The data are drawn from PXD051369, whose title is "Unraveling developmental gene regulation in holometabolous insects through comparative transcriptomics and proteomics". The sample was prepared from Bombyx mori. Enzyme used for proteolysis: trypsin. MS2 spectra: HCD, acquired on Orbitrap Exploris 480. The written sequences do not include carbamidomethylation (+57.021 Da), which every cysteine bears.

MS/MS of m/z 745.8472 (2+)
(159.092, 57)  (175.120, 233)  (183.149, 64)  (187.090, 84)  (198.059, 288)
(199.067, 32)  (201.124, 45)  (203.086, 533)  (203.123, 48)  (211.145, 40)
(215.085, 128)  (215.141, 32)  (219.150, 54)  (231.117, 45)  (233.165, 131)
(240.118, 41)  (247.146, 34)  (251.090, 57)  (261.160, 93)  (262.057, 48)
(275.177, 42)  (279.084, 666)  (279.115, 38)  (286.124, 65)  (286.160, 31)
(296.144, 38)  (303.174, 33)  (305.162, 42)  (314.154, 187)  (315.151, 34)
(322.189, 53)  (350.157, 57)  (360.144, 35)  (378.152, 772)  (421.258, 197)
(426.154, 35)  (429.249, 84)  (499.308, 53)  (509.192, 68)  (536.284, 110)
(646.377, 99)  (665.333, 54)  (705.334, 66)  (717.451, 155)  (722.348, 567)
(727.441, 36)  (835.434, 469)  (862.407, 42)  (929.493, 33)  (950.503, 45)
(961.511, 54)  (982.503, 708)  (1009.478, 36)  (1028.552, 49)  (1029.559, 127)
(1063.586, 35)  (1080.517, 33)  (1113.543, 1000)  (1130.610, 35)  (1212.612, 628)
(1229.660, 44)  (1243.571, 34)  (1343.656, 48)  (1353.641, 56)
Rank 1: M(+15.99)MVMFLGEDVFR
Estimated confidence: 0.70
Runners-up: MM(+15.99)VMFLGEDVFR - 0.30
Precursor neutral mass: 1489.680 Da
Interpreted peaks for the leading candidate:
m/z 175.120: y(1)
m/z 203.123: int. MV-CO
m/z 215.085: b(2)-CH4SO
m/z 219.150: int. VF-CO
m/z 231.117: int. MV
m/z 233.165: int. FL-CO
m/z 247.146: int. VF
m/z 251.090: a(2)
m/z 261.160: int. FL
m/z 279.084: b(2)
m/z 279.115: int. MF
m/z 305.162: y(2)-NH3
m/z 314.154: b(3)-CH4SO
m/z 322.189: y(2)
m/z 350.157: a(3)
m/z 360.144: b(3)-H2O
m/z 378.152: b(3)
m/z 421.258: y(3)
m/z 509.192: b(4)
m/z 536.284: y(4)
m/z 665.333: y(5)
m/z 722.348: y(6)
m/z 835.434: y(7)
m/z 982.503: y(8)
m/z 1113.543: y(9)
m/z 1212.612: y(10)
m/z 1343.656: y(11)